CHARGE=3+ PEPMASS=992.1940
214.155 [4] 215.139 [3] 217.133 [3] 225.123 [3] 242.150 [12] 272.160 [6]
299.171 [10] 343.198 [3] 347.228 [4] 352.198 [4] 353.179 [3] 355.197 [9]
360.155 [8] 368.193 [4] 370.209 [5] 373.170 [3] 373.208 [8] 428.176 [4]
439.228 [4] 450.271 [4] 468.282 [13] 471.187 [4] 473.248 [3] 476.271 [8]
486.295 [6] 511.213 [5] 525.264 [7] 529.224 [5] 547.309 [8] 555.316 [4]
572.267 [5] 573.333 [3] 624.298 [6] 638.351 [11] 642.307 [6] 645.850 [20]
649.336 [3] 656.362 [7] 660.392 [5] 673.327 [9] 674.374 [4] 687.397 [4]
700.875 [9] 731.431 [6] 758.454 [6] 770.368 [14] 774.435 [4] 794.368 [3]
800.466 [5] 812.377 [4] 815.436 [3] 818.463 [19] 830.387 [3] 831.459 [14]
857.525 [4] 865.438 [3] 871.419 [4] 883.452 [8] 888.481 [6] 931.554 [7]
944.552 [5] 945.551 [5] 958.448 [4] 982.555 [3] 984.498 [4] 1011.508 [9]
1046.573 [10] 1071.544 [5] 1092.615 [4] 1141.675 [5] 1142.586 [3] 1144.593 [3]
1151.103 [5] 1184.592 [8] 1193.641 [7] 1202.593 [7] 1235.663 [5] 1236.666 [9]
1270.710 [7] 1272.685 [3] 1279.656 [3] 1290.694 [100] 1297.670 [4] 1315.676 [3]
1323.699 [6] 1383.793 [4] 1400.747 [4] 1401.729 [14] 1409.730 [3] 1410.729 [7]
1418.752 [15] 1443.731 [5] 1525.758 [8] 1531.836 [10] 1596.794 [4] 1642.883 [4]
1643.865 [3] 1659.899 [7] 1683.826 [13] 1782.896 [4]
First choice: SLATLSTPDSQTIQIQPFDISALASIEK (99%)
Formula: C131H216N32O46
Calculated monoisotopic mass: 2973.5546 Da
Share of listed intensity explained: 56%
Backbone bonds with an ion: 17 of 27
Order not shown by the fragments: S1-A3, S6-T7, P8-T12, S25-K28
Ion assignments:
m/z 214.155: internal IQ-CO
m/z 215.139: internal TL
m/z 242.150: internal IQ
m/z 272.160: b3
m/z 343.198: internal QTI
m/z 355.197: b4-H2O
m/z 360.155: internal PFD
m/z 370.209: internal QIQ
m/z 373.208: b4
m/z 428.176: internal PDSQ
m/z 468.282: b5-H2O
m/z 476.271: y4
m/z 486.295: b5
m/z 529.224: internal PDSQT
m/z 547.309: y5
m/z 555.316: b6-H2O
m/z 642.307: internal PDSQTI
m/z 645.850: y12(2+)
m/z 656.362: b7-H2O
m/z 660.392: y6
m/z 674.374: b7
m/z 700.875: y13-H2O(2+)
m/z 731.431: y7
m/z 818.463: y8
m/z 931.554: y9
m/z 1046.573: y10
m/z 1142.586: y21-NH3(2+)
m/z 1151.103: y21(2+)
m/z 1193.641: y11
m/z 1202.593: b12
m/z 1272.685: y12-H2O
m/z 1290.694: y12
m/z 1297.670: b13-H2O
m/z 1315.676: b13
m/z 1400.747: y13-H2O
m/z 1401.729: y13-NH3
m/z 1418.752: y13
m/z 1443.731: b14
m/z 1531.836: y14
m/z 1642.883: y15-NH3
m/z 1659.899: y15

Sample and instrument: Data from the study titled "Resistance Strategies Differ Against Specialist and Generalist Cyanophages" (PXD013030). Sample conditions: organism: Synechococcus; treatment: cyanophage infection. Digestion protease: trypsin. Peptides were fragmented with HCD and the spectra were recorded on Q Exactive.